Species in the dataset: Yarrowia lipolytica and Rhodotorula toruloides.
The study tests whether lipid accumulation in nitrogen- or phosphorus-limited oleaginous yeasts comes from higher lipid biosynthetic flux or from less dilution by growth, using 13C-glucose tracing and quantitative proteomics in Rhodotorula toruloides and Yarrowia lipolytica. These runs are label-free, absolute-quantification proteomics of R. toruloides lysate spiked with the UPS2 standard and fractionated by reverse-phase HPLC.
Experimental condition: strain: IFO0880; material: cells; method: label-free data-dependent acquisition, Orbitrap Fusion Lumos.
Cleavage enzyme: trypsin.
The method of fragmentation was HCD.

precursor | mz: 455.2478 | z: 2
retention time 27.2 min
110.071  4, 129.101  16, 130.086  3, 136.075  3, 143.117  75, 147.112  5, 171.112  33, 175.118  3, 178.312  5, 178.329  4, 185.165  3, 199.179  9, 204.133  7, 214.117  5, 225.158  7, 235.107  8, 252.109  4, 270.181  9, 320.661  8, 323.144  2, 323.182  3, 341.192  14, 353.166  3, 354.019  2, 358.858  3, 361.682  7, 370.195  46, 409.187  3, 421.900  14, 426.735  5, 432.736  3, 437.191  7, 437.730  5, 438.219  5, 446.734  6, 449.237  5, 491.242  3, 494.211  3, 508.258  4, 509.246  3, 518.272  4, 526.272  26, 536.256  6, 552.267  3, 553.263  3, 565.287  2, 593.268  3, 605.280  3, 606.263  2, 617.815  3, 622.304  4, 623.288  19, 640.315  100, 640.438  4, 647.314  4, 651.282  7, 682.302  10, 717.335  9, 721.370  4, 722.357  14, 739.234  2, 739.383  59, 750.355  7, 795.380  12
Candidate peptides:
- GLVNANHGK (near certain)
Calculated monoisotopic mass: 908.4828 Da
Precursor mass error: -1.9 ppm
Backbone bonds with an ion: 7 of 8
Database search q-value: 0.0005
Stretches of unproven order: A5-N6
Labelled peaks: immonium H = 110.071, y1-H2O = 129.101, y1-NH3 = 130.086, a2 = 143.117, y1 = 147.112, b2 = 171.112, y2 = 204.133, internal VN = 214.117, internal NH = 252.109, b3 = 270.181, y6^2+ = 320.661, internal ANH = 323.144, y3-H2O = 323.182, y3 = 341.192, y7-NH3^2+ = 361.682, y7^2+ = 370.195, y8^2+ = 426.735, internal NANH = 437.191, parent-NH3^2+ = 446.734, y5-NH3 = 509.246, y5 = 526.272, y6-NH3 = 623.288, y6 = 640.315, y7-NH3 = 722.357, y7 = 739.383